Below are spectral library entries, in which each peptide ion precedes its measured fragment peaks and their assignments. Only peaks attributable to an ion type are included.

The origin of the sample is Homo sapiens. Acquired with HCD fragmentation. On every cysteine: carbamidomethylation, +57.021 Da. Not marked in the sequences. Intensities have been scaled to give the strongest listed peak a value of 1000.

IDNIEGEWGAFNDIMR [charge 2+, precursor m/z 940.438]
1537.728 [92] "y13+"
1424.629 [644] "y12+"
1407.625 [189] "y12-NH3+"
1406.626 [87] "y12-H2O+"
1295.591 [891] "y11+"
1238.565 [171] "y10+"
1109.520 [808] "y9+"
923.443 [1000] "y8+"
866.425 [209] "y7+"
795.391 [221] "y6+"
754.326 [73] "b7-NH3+"
648.324 [81] "y5+"
534.270 [87] "y4+"
472.204 [77] "internal-DNIE"
456.245 [75] "b4+"
419.246 [366] "y3+"
357.177 [322] "internal-NIE"
343.162 [863] "b3+"
315.170 [64] "a3+"
306.158 [60] "y2+"
243.136 [83] "internal-IE"
230.077 [270] "internal-DN"
229.119 [309] "b2+"
228.134 [181] "internal-NI"
215.138 [136] "internal-IE-CO"
201.124 [197] "a2+"
200.140 [246] "internal-NI-CO"
175.119 [344] "y1+"
159.092 [211] "immonium W"
Certainty: confident

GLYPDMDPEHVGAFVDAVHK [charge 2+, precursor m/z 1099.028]
1913.902 [106] "b18+"
1744.774 [155] "b16+ isotope"
1743.783 [77] "b16+"
1521.759 [108] "y14+ isotope"
1520.745 [72] "y14+"
1406.729 [738] "y13+ isotope"
1405.730 [486] "y13+"
1388.701 [90] "y13-NH3+"
1387.715 [72] "y13-H2O+"
1255.547 [153] "b11+ isotope"
1254.547 [149] "b11+"
1180.638 [162] "y11+ isotope"
1179.625 [124] "y11+"
1155.484 [97] "b10+"
1090.520 [212] "precursor-NH3++"
1043.580 [204] "y10+ isotope"
1042.572 [191] "y10+"
1014.482 [203] "y18++ isotope"
1013.981 [87] "y18++"
943.503 [524] "y9+"
932.942 [932] "y17++ isotope"
932.441 [487] "y17++"
924.438 [121] "y17-NH3++ isotope"
923.929 [88] "y17-NH3++"
815.438 [109] "y7+"
792.326 [98] "b7+"
703.867 [306] "y13++ isotope"
703.368 [217] "y13++"
668.374 [77] "y6+"
569.307 [146] "y5+"
459.156 [1000] "internal-PDMD"
454.278 [304] "y4+"
383.241 [92] "y3+"
376.152 [96] "internal-YPD"
364.162 [115] "internal-PEH"
344.129 [73] "internal-PDM"
334.177 [100] "b3+"
284.172 [708] "y2+"
266.162 [506] "y2-H2O+"
237.136 [92] "internal-HV"
213.088 [203] "internal-PD"
136.076 [813] "immonium Y"
129.103 [105] "y1-H2O+"
110.072 [510] "immonium H"
Certainty: confident

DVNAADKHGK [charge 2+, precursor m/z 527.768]
851.396 [24] "b8+"
840.432 [416] "y8+"
833.395 [84] "b8-H2O+"
823.407 [144] "y8-NH3+"
822.414 [59] "y8-H2O+"
726.391 [262] "y7+"
708.383 [20] "y7-H2O+"
655.353 [347] "y6+"
584.319 [125] "y5+"
519.257 [106] "precursor-NH3++"
518.762 [69] "precursor-H2O++"
470.254 [31] "y9++"
469.288 [138] "y4+"
461.736 [17] "y9-NH3++"
420.721 [260] "y8++"
412.208 [99] "y8-NH3++"
411.717 [31] "y8-H2O++"
400.182 [82] "b4+"
372.153 [20] "internal-NAAD"
363.701 [28] "y7++"
341.194 [259] "y3+"
329.146 [203] "b3+"
323.183 [56] "y3-H2O+"
266.162 [15] "internal-KH"
215.103 [220] "b2+"
204.134 [145] "y2+"
195.088 [56] "internal-HG"
187.108 [1000] "a2+"
186.124 [24] "y2-H2O+"
186.087 [89] "internal-NA"
158.093 [35] "internal-NA-CO"
147.113 [63] "y1+"
143.082 [13] "internal-AA"
130.087 [22] "y1-NH3+"
129.102 [130] "y1-H2O+"
110.072 [66] "immonium H"
Certainty: confident

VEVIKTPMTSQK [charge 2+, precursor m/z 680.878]
1132.646 [63] "y10+"
1033.577 [123] "y9+"
920.488 [297] "y8+"
792.393 [322] "y7+"
774.384 [77] "y7-H2O+"
691.345 [405] "y6+"
670.414 [76] "b6+"
631.342 [43] "y11++"
566.826 [45] "y10++"
463.252 [83] "y4+"
441.274 [45] "b4+"
413.276 [36] "a4+"
362.205 [93] "y3+"
330.148 [48] "internal-TPM"
328.187 [412] "b3+"
275.171 [47] "y2+"
258.144 [86] "y2-NH3+"
242.187 [83] "internal-IK"
229.118 [1000] "b2+"
213.160 [42] "internal-VI"
201.124 [320] "a2+"
185.165 [105] "internal-VI-CO"
147.113 [181] "y1+"
130.087 [151] "y1-NH3+"
129.103 [640] "y1-H2O+"
102.055 [62] "immonium E"
101.072 [85] "immonium Q"
Certainty: confident